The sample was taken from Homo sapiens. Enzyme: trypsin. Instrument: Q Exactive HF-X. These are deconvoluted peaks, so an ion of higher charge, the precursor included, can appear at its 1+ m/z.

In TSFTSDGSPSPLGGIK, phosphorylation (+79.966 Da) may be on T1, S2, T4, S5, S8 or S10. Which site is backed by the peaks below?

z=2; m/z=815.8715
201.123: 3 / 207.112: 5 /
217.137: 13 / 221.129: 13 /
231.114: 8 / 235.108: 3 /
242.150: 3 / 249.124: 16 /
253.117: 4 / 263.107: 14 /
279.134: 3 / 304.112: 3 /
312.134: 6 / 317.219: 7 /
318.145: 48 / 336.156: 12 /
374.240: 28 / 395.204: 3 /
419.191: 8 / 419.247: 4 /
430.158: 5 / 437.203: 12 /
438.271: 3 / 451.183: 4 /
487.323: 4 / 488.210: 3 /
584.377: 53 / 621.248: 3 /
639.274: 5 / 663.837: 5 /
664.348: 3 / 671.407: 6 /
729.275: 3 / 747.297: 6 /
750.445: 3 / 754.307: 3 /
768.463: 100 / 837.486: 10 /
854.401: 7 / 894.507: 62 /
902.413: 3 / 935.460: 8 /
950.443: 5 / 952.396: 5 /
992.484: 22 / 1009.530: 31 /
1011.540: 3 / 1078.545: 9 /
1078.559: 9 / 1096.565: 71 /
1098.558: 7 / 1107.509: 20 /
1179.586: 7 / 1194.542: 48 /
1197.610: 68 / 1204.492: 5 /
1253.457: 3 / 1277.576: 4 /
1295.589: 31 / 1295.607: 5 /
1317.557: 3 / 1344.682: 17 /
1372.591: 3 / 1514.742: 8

When tested against y7 at 671.407 and y8 at 768.463, the placement at S8 holds and the placement at S10 does not. The fragment evidence, y9 at 935.460, y10 at 992.484 and y11 at 1107.509, agrees with S8 but not with S5. ion(s): y10 at 992.484, y11 at 1107.509 and y12 at 1194.542 | fits: S8 | does not fit: T4. S8 carries the modification: TSFTSDGS[Phospho]PSPLGGIK.

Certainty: high
Peak assignments:
207.112  internal SF-CO
221.129  internal FT-CO
231.114  internal FT-H2O
235.108  internal SF
249.124  internal FT
304.112  internal TSD
317.219  y3
318.145  b3-H2O
336.156  b3
374.240  y4
419.191  b4-H2O
419.247  y9-H3PO4 2+
437.203  b4
438.271  internal PLGGI
451.183  internal FTSD
487.323  y5
584.377  y6
621.248  b6-H2O
671.407  y7
750.445  y8-H2O
768.463  y8
837.486  y9-H3PO4
894.507  y10-H3PO4
935.460  y9
992.484  y10
1009.530  y11-H3PO4
1096.565  y12-H3PO4
1107.509  y11
1194.542  y12
1197.610  y13-H3PO4
1277.576  y13-H2O
1295.589  y13
1344.682  y14-H3PO4